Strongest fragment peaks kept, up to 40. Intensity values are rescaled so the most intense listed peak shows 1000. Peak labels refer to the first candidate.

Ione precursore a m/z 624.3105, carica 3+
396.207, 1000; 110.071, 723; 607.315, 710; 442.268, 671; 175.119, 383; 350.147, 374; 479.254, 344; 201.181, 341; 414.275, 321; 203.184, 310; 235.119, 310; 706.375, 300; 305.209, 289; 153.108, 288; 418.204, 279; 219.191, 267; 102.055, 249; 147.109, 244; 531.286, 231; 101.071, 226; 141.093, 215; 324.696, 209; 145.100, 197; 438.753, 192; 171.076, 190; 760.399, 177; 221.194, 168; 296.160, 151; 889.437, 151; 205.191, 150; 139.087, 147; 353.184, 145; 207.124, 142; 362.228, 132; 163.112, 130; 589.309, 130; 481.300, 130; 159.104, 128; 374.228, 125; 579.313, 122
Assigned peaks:
ion	m/z
y1	175.119
y4	418.204
y5	531.286
y7	760.399
y8	889.437
b1	479.254
b2	607.315
b3	706.375
b2-H2O	589.309
a2	579.313
Imm-Q	101.071
Imm-E	102.055
Putative IDs:
1. [iTRAQ8plex]-C[Propionamide]QVFEETQIGGER, 90%
Molecular formula: C72[13C]7H127N22[15N]O27S
Monoisotopic mass: 1869.9198 Da
Error: -5.4 ppm
Cleavages seen: 8 of 12
Protein's organism: Capra hircus

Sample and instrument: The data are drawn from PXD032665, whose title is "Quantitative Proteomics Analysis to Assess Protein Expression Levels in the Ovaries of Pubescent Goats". Sample species: Capra hircus. Experimental condition: strain: Anhui white goat; material: ovary; itraq mix: prepubertal and pubertal ovaries. The protein sample was treated with trypsin for digestion. The mass spectrometer used for acquisition was Q Exactive HF.